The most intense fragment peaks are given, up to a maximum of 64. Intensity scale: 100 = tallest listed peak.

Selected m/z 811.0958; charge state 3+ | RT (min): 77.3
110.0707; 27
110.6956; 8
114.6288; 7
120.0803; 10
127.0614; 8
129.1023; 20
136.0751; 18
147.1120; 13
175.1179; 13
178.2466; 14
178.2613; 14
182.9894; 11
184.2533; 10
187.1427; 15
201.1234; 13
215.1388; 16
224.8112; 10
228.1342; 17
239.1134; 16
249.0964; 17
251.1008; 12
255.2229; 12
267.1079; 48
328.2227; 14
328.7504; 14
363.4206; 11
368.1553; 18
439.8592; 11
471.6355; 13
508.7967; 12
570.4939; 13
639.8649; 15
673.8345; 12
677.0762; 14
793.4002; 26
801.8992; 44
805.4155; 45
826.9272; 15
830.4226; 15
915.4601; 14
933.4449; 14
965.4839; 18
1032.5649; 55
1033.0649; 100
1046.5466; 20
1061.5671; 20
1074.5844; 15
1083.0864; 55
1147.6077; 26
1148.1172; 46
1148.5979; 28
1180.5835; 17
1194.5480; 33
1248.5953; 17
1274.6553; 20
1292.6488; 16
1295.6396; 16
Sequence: HETPLNIRPTSPYTLNPPVER - high, 90%
Mods: none | Formula: C108H171N31O33 | Calculated monoisotopic mass: 2430.2656 Da | Precursor error: +0.0 ppm | Cleavages seen: 5 of 20
Peak identities:
| m/z | ion |
|---|---|
| 1033.0649 | y_18^2+ M+1 |
| 1083.0864 | y_19^2+ |
| 1032.5649 | y_18^2+ |
| 267.1079 | b_2 |
| 1148.1172 | y_20^2+ M+1 |
| 805.4155 | b_7 |
| 110.0707 | imm H |
| 1147.6077 | y_20^2+ |
| 136.0751 | imm Y |
| 368.1553 | b_3 |
| 249.0964 | b_2-H2O |
| 239.1134 | a_2 |
| 175.1179 | y_1 |

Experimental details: Recorded for this sample: organism: Saccharomyces cerevisiae. Digest: trypsin. Method used for fragmentation: HCD.